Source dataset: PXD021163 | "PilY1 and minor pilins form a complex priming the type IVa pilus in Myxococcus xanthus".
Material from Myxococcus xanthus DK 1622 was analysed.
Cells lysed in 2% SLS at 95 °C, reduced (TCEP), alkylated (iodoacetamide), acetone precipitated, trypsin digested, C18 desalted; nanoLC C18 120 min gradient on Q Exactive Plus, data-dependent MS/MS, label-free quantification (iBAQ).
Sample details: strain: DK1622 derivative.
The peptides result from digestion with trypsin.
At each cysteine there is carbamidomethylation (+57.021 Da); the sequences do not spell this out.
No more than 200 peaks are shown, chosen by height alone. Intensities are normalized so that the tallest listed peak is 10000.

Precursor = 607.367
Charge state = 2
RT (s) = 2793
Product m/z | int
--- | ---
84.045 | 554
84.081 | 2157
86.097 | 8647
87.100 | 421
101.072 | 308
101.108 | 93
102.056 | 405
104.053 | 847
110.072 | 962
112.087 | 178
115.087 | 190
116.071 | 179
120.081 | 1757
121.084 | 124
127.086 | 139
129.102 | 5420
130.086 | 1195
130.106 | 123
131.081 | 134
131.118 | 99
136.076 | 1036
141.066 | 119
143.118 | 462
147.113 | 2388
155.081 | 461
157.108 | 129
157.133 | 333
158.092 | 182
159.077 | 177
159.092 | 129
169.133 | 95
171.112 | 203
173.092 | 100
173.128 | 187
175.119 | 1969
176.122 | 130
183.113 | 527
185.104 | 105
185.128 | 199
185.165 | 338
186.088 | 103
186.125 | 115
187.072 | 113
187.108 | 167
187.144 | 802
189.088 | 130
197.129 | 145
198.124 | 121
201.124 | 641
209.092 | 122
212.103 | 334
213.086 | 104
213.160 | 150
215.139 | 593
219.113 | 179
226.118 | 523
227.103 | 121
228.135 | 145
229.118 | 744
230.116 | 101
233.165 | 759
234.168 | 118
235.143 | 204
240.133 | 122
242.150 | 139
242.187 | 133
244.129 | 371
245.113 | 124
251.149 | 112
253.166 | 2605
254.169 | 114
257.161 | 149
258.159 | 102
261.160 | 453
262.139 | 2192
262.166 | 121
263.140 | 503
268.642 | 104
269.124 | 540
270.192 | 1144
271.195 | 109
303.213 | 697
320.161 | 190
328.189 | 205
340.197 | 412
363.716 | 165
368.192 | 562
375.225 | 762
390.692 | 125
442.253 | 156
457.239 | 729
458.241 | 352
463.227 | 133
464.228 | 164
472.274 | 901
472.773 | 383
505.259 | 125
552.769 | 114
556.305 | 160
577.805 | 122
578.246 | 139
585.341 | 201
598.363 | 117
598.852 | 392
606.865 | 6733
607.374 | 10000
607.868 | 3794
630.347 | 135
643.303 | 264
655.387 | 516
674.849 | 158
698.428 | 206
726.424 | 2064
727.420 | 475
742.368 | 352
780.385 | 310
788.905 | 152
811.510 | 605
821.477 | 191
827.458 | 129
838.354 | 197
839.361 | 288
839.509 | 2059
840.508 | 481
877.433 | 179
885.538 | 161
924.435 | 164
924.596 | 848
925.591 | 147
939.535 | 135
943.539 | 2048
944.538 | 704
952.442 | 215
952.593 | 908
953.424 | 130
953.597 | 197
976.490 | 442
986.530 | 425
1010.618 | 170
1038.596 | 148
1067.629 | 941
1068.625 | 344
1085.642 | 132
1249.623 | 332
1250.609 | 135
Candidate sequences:
#1 RLNTGLAIIDK (firm, 99%)
Mods: none; Elemental formula: C53H96N16O16; Cleavages seen: 6 of 10; Residues the ladder does not order: R1-L2, N3-L6
Explained peaks:
147.113: y1 +K
262.139: y2 +D
375.225: y3 +I
270.192: b2 +RL
655.387: b6
726.424: b7 +A
363.716: b7^2
839.509: b8 +I
952.593: b9 +I
1067.629: b10 +D
129.102: y1-18
130.086: y1-17
244.129: y2-18
245.113: y2-17
253.166: b2-17
698.428: a7
811.510: a8
924.596: a9
598.363: precursor-18^2
598.852: precursor-17^2
242.150: internal GLA
84.081: K-17 immonium
86.097: L/I immonium
101.108: K immonium
112.087: R-17 immonium
87.100: L/I immonium+i
130.106: y1-18+i
254.169: b2-17+i
263.140: y2+i
271.195: b2+i
840.508: b8+i
925.591: a9+i
953.597: b9+i
1068.625: b10+i